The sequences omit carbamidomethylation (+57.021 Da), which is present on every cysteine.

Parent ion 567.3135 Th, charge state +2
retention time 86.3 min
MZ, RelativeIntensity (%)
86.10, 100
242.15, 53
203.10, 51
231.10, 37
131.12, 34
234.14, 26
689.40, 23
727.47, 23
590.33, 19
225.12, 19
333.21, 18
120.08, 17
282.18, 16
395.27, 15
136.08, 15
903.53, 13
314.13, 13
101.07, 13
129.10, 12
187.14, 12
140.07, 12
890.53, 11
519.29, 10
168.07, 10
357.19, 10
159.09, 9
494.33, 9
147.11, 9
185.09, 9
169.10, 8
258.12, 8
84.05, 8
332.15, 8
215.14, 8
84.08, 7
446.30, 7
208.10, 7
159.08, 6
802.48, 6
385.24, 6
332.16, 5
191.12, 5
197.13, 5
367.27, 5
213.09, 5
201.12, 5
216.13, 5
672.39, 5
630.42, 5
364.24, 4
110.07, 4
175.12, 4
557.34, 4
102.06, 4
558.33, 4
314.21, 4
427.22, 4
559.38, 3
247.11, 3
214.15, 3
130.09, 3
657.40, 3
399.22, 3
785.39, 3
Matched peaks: y1 (147.11); y2 (234.14); y3 (333.21); y4 (519.29); y5 (590.33); y6 (689.40); y7 (802.48); y8 (903.53); b2 (231.10); b3 (332.15); y1-18 (129.10); y1-17 (130.09); y2-18 (216.13); b2-18 (213.09); b3-18 (314.13); b4-18 (427.22); a2 (203.10); int. TL-28 (187.14); int. TL-18 (197.13); int. TL (215.14); int. AW (258.12); int. TLV (314.21); int. VAW (357.19); int. TLVA (385.24); immonium E-18 (84.05); immonium K-17 (84.08); immonium L/I (86.10); immonium E (102.06); immonium W (159.09)
Peptide matches:
#1 TETLVAWVSK - very high
Modifications: none; Elemental formula: C52H84N12O16; Error: -0.3 ppm; Bond coverage: 8 of 9; Protein: Fumarylacetoacetate hydrolase domain containing 2A (A0A8C4IHH5); Residues: 231-240; Order not shown by the fragments: T1-E2

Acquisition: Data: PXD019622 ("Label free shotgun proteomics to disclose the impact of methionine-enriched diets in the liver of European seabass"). The sample was obtained from Dicentrarchus labrax. Experimental condition: material: liver; time: 85 days of feeding. The proteins had been digested by trypsin. What were the spectra measured on? Q Exactive.